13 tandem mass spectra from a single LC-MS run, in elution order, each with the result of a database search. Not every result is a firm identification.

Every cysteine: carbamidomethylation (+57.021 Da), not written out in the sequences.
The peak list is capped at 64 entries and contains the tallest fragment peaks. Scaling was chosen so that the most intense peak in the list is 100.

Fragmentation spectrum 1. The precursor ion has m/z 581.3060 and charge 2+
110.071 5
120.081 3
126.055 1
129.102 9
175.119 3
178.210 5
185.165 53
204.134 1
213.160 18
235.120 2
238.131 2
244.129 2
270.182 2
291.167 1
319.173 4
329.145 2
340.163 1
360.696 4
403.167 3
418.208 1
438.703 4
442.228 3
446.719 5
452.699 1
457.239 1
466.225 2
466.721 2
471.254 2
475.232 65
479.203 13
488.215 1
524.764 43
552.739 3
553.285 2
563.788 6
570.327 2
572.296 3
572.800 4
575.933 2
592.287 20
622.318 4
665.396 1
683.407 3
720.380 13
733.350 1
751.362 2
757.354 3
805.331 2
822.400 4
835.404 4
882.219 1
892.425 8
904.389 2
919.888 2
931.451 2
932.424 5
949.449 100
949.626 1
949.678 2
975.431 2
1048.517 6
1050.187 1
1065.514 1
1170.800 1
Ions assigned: 175.119 y1 +R, 319.173 y3 +SG, 479.203 y4 +C, 592.287 y5 +L, 720.380 y6 +K, 360.696 y6++, 835.404 y7 +D, 418.208 y7++, 892.425 y8 +G, 446.719 y8++, 949.449 y9 +G, 475.232 y9++, 1048.517 y10 +V, 524.764 y10++, 213.160 b2 +LV, 270.182 b3 +G, 442.228 b5 +GD, 570.327 b6 +K, 683.407 b7 +L, 931.451 y9-H2O, 932.424 y9-NH3, 466.225 y9-H2O++, 466.721 y9-NH3++, 665.396 b7-H2O, 185.165 a2, 572.296 precursor-H2O++, 572.800 precursor-NH3++, 244.129 DK internal, 329.145 VGGD internal
ID: LVGGDKLCSGR
Match confidence: 99%
Error: +0.2 ppm
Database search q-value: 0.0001
Probably mixed in: ETSSHHSGVAEFPSSGK, 3+, precursor 581.94. Ions: 204.134 y2, 291.167 y3, 622.318 y6, 751.362 y7, 822.400 y8, 1065.514 y11

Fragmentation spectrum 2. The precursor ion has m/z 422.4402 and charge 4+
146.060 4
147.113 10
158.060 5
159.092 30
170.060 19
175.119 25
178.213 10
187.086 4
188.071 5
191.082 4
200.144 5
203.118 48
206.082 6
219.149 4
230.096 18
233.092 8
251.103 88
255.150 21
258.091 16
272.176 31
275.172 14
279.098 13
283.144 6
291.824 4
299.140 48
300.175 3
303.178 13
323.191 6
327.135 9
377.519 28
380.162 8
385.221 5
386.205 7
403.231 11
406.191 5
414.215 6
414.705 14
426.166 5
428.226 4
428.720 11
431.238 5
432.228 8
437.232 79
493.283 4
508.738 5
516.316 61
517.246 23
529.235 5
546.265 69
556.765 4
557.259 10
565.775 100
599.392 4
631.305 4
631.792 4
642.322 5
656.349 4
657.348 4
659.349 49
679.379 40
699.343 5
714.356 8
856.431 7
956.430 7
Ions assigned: 175.119 y1 +R, 437.232 y8++, 291.824 y8+++, 517.246 y9++ +C, 565.775 y10++ +P, 377.519 y10+++, 279.098 b2 +DY, 426.166 b3 +F, 856.431 y8-NH3, 428.720 y8-NH3++, 508.738 y9-NH3++, 557.259 y10-NH3++, 251.103 a2
ID: DYFMPCPGRGHGHR
Match confidence: 90%
Error: +0.8 ppm
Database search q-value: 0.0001

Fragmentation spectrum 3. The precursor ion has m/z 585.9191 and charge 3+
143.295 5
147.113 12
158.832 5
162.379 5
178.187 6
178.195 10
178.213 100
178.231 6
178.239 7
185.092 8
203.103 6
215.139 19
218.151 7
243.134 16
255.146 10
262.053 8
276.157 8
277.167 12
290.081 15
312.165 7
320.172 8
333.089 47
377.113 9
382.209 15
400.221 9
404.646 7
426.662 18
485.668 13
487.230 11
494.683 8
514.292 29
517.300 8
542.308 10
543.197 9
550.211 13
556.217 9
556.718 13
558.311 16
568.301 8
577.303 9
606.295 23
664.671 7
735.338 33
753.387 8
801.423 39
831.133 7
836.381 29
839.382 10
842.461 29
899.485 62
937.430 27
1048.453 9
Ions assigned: 147.113 y1 +K, 218.151 y2 +A, 606.295 y5 +DCI, 735.338 y6 +E, 836.381 y7 +T, 937.430 y8 +T, 243.134 b2 +IE, 1048.453 y9-H2O, 215.139 a2, 377.113 CES internal
ID: IECESAETTEDCIAK
Match confidence: 99%
Error: +0.9 ppm
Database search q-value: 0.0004

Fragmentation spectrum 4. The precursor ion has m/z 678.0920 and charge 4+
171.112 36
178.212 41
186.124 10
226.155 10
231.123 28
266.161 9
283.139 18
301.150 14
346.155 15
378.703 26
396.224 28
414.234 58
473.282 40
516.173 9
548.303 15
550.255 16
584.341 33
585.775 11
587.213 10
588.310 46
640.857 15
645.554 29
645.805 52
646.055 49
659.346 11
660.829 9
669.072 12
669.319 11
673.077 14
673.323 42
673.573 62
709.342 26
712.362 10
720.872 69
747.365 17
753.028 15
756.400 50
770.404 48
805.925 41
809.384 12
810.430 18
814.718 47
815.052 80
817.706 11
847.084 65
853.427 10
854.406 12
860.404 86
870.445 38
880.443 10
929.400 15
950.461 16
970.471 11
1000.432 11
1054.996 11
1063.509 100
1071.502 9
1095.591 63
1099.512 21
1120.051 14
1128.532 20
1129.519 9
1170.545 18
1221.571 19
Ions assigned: 473.282 y4, 588.310 y5 +D, 659.346 y6 +A, 756.400 y7 +P, 378.703 y7++, 870.445 y8 +N, 1095.591 y10 +PK, 548.303 y10++, 640.857 y12++ +GK, 720.872 y13++ +C, 770.404 y14++ +V, 805.925 y15++ +A, 950.461 y17++ +CE, 1063.509 y19++ +PE, 709.342 y19+++, 1120.051 y20++ +L, 847.084 y23+++ +GDK, 171.112 b2 +AV, 584.341 b6, 810.430 b8 +PE, 970.471 b9 +C, 1099.512 b10 +E, 550.255 b10++, 1170.545 b11 +A, 585.775 b11++, 712.362 y13-NH3++, 1054.996 y19-NH3++, 186.124 GK internal, 226.155 KP internal, 283.139 NPA internal, 301.150 GDK internal, 346.155 CGK internal, 414.234 GDKL internal, 516.173 PECE internal, 587.213 PECEA internal
ID: AVGDKLPECEAVCGKPKNPADAVQR
Match confidence: 99%
Error: +0.5 ppm
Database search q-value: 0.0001

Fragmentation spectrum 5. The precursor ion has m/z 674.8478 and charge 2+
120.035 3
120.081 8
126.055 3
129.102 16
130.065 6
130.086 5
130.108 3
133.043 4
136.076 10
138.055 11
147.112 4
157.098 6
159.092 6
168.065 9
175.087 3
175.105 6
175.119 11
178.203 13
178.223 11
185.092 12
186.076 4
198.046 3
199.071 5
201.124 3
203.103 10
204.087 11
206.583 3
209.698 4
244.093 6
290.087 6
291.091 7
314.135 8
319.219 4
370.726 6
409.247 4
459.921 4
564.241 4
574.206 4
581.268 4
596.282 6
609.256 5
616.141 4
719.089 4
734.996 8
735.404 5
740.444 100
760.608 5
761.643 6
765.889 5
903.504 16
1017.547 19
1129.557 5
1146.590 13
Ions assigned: 175.119 y1 +R, 740.444 y7, 370.726 y7++, 903.504 y8 +Y, 1017.547 y9 +N, 1146.590 y10 +E, 203.103 b2 +TT, 609.256 b5 +ENY, 1129.557 y10-NH3, 185.092 b2-H2O, 314.135 b3-H2O, 175.105 a2, 244.093 EN internal, 136.076 imm. Y
ID: TTENYPNAGLIR
Match confidence: 90%
Error: +2.1 ppm
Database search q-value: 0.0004

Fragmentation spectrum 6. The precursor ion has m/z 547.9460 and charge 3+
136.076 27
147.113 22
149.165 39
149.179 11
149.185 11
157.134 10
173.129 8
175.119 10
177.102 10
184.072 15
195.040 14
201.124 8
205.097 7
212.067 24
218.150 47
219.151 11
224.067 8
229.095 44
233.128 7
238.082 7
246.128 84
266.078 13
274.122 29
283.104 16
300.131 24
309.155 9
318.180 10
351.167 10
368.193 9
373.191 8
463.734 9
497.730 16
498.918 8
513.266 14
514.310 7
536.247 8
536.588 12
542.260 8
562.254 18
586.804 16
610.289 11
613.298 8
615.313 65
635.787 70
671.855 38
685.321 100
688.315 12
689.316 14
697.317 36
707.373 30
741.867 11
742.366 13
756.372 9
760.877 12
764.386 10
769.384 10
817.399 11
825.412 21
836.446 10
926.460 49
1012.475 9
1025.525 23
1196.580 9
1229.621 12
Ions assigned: 147.113 y1 +K, 218.150 y2 +A, 610.289 y5 +YND, 697.317 y6 +S, 825.412 y7 +K, 926.460 y8 +T, 463.734 y8++, 1025.525 y9 +V, 513.266 y9++, 586.804 y10++ +F, 1229.621 y11 +G, 615.313 y11++, 671.855 y12++ +L, 707.373 y13++ +A, 229.095 b2 +NN, 300.131 b3 +A, 201.124 y2-NH3, 212.067 b2-NH3, 283.104 b3-NH3, 177.102 GF-CO internal, 205.097 GF internal, 318.180 LGF internal, 136.076 imm. Y
ID: NNALGFVTKSYNDAK
Match confidence: 99%
Error: +0.2 ppm
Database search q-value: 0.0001

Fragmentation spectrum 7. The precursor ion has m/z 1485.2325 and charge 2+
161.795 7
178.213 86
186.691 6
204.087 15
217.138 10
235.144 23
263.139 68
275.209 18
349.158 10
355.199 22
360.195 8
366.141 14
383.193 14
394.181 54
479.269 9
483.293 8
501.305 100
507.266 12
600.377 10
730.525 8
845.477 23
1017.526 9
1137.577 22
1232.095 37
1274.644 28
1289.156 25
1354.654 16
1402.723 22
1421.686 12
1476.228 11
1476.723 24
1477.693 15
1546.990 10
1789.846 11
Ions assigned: 275.209 y2 +KK, 501.305 y4 +PE, 600.377 y5 +V, 845.477 y8 +GST, 1137.577 y10 +YE, 1274.644 y11 +H, 1402.723 y12 +K, 1232.095 y21++, 263.139 b2 +YV, 394.181 b3 +M, 507.266 b4 +L, 483.293 y4-H2O, 235.144 a2, 479.269 a4, 1476.228 precursor-H2O++, 1476.723 precursor-NH3++, 355.199 PEK internal, 383.193 PVAD internal
ID: YVMLPVADQYNCIKHYEGSTVPEKK
Match confidence: 90%
Error: +1.4 ppm
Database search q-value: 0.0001

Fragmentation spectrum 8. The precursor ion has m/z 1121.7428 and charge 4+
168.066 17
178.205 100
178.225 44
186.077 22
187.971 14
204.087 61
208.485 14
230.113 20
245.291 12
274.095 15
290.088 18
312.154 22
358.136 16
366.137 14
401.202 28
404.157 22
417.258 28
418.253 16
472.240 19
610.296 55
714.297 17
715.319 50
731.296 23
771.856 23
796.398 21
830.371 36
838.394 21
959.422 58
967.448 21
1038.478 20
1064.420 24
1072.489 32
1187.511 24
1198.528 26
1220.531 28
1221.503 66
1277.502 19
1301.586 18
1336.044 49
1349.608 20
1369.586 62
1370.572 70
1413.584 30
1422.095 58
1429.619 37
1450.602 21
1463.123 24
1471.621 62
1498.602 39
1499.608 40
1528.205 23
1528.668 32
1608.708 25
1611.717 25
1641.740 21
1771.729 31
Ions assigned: 417.258 y3 +RNK, 796.398 y6 +TYD, 1220.531 y9 +TCY, 1450.602 y11 +TE, 1608.708 y13 +SA, 1064.420 y17++, 1221.503 y20++ +SNI, 1336.044 y22++ +TQ, 1422.095 y24++ +TA, 1471.621 y25++ +V, 404.157 b3 +KCD, 731.296 b6 +PTE, 830.371 b7 +V, 959.422 b8 +E, 1072.489 b9 +L, 1187.511 b10 +D, 1301.586 b11 +N, 1429.619 b12 +Q, 715.319 b12++, 771.856 b13++ +I, 1413.584 y24-NH3++, 1463.123 y25-NH3++, 230.113 TQ internal, 358.136 DNQ internal
ID: KCDPTEVELDNQIVTATQSNICDEDSATETCYTYDRNK
Match confidence: 90%
Error: +1.1 ppm
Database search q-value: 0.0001

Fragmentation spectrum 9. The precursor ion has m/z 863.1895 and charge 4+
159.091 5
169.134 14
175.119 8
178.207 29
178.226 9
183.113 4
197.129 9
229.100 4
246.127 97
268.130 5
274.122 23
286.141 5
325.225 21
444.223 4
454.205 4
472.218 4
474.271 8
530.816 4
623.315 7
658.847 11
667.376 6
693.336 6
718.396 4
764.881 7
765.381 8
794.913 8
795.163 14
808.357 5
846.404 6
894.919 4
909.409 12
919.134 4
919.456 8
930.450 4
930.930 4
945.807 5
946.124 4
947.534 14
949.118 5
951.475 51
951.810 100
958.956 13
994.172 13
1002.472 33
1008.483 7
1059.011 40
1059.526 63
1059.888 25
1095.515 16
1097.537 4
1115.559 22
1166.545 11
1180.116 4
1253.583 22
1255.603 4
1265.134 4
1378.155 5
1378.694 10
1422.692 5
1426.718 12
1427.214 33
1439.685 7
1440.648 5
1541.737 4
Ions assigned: 175.119 y1 +R, 658.847 y10++, 764.881 y12++ +PD, 894.919 y14++ +ME, 930.450 y15++ +A, 958.956 y16++ +G, 1002.472 y17++ +S, 1059.011 y18++ +I, 1115.559 y19++ +I, 1265.134 y22++ +NGK, 919.134 y24+++ +PE, 1426.718 y25++ +P, 951.475 y25+++, 994.172 y26+++ +K, 794.913 y28++++ +PV, 274.122 b2 +CL, 667.376 b12++, 1059.526 b28+++, 246.127 a2, 169.134 PV-CO internal, 197.129 PV internal, 325.225 PVK internal, 623.315 PPENGK internal, 765.381 y12++ iso1, 795.163 y28++++ iso1, 951.810 y25+++ iso1, 1427.214 y25++ iso1
ID: CLPVKPPENGKIISGAMEPDREYYFGQVVR
Match confidence: 99%
Error: +0.5 ppm
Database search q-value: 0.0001

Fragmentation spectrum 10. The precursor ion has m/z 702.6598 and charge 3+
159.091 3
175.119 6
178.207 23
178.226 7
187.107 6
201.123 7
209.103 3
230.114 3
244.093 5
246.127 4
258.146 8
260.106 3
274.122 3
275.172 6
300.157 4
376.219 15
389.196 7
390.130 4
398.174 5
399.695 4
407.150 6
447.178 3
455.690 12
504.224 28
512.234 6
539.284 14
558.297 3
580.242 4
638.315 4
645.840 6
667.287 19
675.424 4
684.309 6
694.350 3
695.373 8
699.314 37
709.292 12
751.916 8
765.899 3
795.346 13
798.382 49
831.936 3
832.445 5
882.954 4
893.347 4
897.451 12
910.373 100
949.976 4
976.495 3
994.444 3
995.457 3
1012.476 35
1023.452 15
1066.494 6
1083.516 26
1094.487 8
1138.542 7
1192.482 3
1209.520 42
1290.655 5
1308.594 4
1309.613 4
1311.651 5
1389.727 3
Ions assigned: 275.172 y2 +QK, 376.219 y3 +T, 539.284 y4 +Y, 699.314 y5 +C, 798.382 y6 +V, 399.695 y6++, 897.451 y7 +V, 1012.476 y8 +D, 1083.516 y9 +A, 389.196 b3 +RTM, 504.224 b4 +D, 667.287 b5 +Y, 795.346 b6 +Q, 398.174 b6++, 910.373 b7 +D, 455.690 b7++, 1023.452 b8 +L, 512.234 b8++, 1094.487 b9 +A, 1209.520 b10 +D, 1308.594 b11 +V, 258.146 y2-NH3, 995.457 y8-NH3, 1066.494 y9-NH3, 893.347 b7-NH3, 447.178 b7-NH3++, 230.114 TQ internal, 244.093 QD internal, 260.106 VC internal, 300.157 DLA internal
ID: RTMDYQDLADVVCYTQK
Match confidence: 99%
Error: +0.9 ppm
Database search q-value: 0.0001

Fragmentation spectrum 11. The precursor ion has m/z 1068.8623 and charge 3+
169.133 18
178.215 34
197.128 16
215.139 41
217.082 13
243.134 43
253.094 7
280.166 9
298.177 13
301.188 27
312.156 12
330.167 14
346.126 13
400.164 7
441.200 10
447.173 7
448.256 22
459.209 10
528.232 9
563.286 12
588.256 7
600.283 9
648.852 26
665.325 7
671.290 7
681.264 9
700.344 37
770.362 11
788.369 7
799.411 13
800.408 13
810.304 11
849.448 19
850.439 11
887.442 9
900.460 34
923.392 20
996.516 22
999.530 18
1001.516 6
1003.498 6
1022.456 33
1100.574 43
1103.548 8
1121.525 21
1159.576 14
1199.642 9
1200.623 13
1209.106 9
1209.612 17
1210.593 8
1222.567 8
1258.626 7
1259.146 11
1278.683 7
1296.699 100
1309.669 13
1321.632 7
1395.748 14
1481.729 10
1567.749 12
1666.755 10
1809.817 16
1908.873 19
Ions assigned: 301.188 y3 +PGK, 448.256 y4 +F, 563.286 y5 +D, 700.344 y6 +H, 799.411 y7 +V, 900.460 y8 +T, 999.530 y9 +V, 1100.574 y10 +T, 1199.642 y11 +V, 1296.699 y12 +P, 648.852 y12++, 1159.576 y22++, 1209.106 y23++ +V, 1481.729 y28++, 243.134 b2 +LE, 330.167 b3 +S, 459.209 b4 +E, 588.256 b5 +E, 788.369 b7 +TV, 887.442 b8 +V, 1809.817 b17, 1908.873 b18 +V, 1278.683 y12-H2O, 312.156 b3-H2O, 441.200 b4-H2O, 671.290 b6-H2O, 770.362 b7-H2O, 215.139 a2, 169.133 VP-CO internal, 197.128 VP internal, 217.082 ES internal, 253.094 HD internal, 280.166 PVT-H2O internal, 298.177 PVT internal, 346.126 ESE internal, 400.164 HDF internal, 447.173 SEET internal, 800.408 y7 iso1, 1209.612 y23++ iso1
ID: LESEETVVLEAHDANGDVPVTVTVHDFPGK
Match confidence: 99%
Error: +0.9 ppm
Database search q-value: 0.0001

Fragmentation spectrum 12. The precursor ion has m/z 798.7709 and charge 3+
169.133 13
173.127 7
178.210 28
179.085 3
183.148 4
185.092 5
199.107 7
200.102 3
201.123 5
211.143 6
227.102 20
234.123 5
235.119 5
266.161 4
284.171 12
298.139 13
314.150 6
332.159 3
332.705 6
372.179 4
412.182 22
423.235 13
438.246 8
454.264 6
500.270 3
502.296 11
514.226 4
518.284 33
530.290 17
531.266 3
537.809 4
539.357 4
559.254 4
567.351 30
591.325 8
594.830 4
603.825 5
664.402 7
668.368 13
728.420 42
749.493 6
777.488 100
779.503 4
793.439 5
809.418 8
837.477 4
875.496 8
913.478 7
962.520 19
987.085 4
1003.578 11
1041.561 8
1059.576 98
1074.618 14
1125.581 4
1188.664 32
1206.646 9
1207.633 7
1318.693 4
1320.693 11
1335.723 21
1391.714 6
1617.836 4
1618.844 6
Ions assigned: 518.284 y4, 728.420 y6 +LP, 875.496 y7 +F, 438.246 y7++, 1003.578 y8 +K, 502.296 y8++, 1074.618 y9 +A, 537.809 y9++, 1320.693 b11, 1391.714 b12 +A, 500.270 y4-H2O
ID: YSKNVIMEELIAKFLPEELK
Match confidence: 80%
Not ruled out: YSKNVIMEELIAKFPLEELK (10%)
Two adjacent residues could be the other way round.

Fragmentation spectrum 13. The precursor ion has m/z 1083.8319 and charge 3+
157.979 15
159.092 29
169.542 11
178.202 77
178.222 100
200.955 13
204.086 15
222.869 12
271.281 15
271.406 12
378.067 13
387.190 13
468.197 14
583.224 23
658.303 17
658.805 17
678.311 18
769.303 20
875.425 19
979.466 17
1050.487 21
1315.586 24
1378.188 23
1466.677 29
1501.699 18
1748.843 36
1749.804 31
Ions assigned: 678.311 y5, 1466.677 y13, 1748.843 y16 +PQG, 583.224 b5, 769.303 b6 +W, 1050.487 b9 +PIA, 1315.586 b11 +HQ, 658.303 b11++, 1501.699 b12 +W, 387.190 y3-H2O, 468.197 GWHS internal, 159.092 imm. W, 658.805 b11++ iso1
ID: DGWHSWPIAHQWPQGPSTVDAAFSWEEK
Match confidence: 90%
Error: -0.1 ppm
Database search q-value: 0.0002

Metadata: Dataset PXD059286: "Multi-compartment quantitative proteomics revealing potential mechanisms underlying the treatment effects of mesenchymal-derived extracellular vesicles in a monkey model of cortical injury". Species: Macaca mulatta. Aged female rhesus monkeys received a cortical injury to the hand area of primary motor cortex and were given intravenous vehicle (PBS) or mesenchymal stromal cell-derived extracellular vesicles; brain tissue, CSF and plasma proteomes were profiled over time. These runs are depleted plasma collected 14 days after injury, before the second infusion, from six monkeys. High Select depletion of abundant plasma proteins, detergent-cocktail extraction, precipitation and on-pellet trypsin digestion (SEPOD); nano-LC on 65 cm CSH C18 column, 180 min gradient, Orbitrap Fusion Lumos DDA, 240k MS1, HCD MS2 in Orbitrap. Peptides were produced with trypsin as the protease. Acquisition: HCD on Orbitrap Fusion Lumos.